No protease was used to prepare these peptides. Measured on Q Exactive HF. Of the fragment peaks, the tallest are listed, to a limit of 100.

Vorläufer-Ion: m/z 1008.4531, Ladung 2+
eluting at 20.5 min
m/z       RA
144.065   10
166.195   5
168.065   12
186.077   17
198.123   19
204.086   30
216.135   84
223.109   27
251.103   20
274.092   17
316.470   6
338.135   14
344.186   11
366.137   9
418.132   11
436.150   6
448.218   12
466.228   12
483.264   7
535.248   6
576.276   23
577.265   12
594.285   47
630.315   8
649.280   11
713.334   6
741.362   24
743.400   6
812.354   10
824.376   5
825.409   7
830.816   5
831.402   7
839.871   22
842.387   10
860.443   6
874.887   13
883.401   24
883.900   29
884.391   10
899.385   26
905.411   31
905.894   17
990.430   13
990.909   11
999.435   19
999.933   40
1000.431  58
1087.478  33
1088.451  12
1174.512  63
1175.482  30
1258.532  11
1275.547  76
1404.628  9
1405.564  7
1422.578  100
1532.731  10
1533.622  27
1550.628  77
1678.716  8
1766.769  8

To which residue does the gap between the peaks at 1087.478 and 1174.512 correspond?
Spacing 87.034 -> serine (S), residue mass 87.032.

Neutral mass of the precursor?
2014.892 Da, obtained as 2 × (m/z − 1.00728).

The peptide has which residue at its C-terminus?
Threonine, written T.

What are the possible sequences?
SYSKQFTSSTSYNRGDST [almost certain]

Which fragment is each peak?
- y13, 1422.578
- internal SK, 216.135
- y14, 1550.628
- y12, 1275.547
- y11, 1174.512
- y9, 1000.431
- b5, 594.285
- prec-NH3 2+, 999.933
- y10, 1087.478
- b16 2+, 905.411
- y16 2+ iso1, 883.900
- y14-NH3, 1533.622
- a2, 223.109
- y8, 899.385
- y16 2+, 883.401
- b6, 741.362
- b5-H2O, 576.276
- y15 2+, 839.871
- b2, 251.103
- prec-H2O 2+, 999.435
- internal SK-H2O, 198.123
- b3, 338.135
- y16-NH3 2+, 874.887
- b5-NH3, 577.265
- b4, 466.228
- b4-H2O, 448.218
- y12-NH3, 1258.532
- y6, 649.280
- b7, 842.387
- y16 2+ iso2, 884.391
- y7, 812.354
- y13-H2O, 1404.628
- y15, 1678.716
- y15-NH3 2+, 831.402
- y13-NH3, 1405.564
- y5, 535.248
- b7-H2O, 824.376

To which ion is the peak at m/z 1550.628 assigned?
The ion y14 gives the peak at m/z 1550.628; it corresponds to the last 14 residues (QFTSSTSYNRGDST), charge 1+.

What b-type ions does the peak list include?
b2, b3, b4, b5, b6, b7 and b16.

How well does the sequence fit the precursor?
Against the calculated m/z of 1008.4507, the error is +2.4 ppm.

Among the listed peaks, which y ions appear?
y5, y6, y7, y8, y9, y10, y11, y12, y13, y14, y15 and y16.